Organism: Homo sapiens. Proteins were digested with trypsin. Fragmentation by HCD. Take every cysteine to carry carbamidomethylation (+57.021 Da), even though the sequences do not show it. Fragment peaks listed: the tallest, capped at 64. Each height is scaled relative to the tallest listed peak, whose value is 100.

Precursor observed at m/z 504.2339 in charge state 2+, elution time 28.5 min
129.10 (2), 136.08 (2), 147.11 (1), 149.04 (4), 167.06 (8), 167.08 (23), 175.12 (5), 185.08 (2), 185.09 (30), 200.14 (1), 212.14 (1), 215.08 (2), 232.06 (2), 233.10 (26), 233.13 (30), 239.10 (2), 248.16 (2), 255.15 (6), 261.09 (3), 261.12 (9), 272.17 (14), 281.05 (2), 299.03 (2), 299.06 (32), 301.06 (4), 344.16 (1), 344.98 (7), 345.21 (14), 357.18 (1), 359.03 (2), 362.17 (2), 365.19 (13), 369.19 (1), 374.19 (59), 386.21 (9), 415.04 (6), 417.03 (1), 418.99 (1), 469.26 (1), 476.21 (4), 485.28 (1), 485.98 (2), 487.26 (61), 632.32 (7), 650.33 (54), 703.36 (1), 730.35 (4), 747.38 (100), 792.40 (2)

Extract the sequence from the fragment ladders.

The precursor, m/z 504.2339 with charge state 2+, has neutral mass 1006.453 Da.

y series read C-terminus first; origin at water plus a proton (19.018):
y1 175.12: +156.10 = R
y2 272.17: +97.05 = P
y3 386.21: +114.04 = N
y4 487.26: +101.05 = T
y5 650.33: +163.07 = Y
y6 747.38: +97.05 = P
Taking the last y ion from MH+ leaves 260.08 = a gap that fits E + M (order open)

So far the sequence reads [260.08 Da]PYTNPR, with masses in place of the unread parts.

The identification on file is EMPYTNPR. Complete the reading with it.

260.08: EM, 260.083 by calculation
The whole peptide comes to 1006.454 Da, against 1006.453 measured.

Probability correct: 99%
Annotation: imm. Y at 136.08, y_1 at 175.12, a_2 at 233.10, internal PY-CO at 233.13, y_2-NH3 at 255.15, b_2 at 261.09, internal PY at 261.12, y_2 at 272.17, internal PYT-H2O at 344.16, internal PYT at 362.17, y_6-H2O(2+) at 365.19, y_3-NH3 at 369.19, y_6(2+) at 374.19, y_3 at 386.21, y_4-H2O at 469.26, internal PYTN at 476.21, y_4 at 487.26, y_5-H2O at 632.32, y_5 at 650.33, y_6-NH3 at 730.35, y_6 at 747.38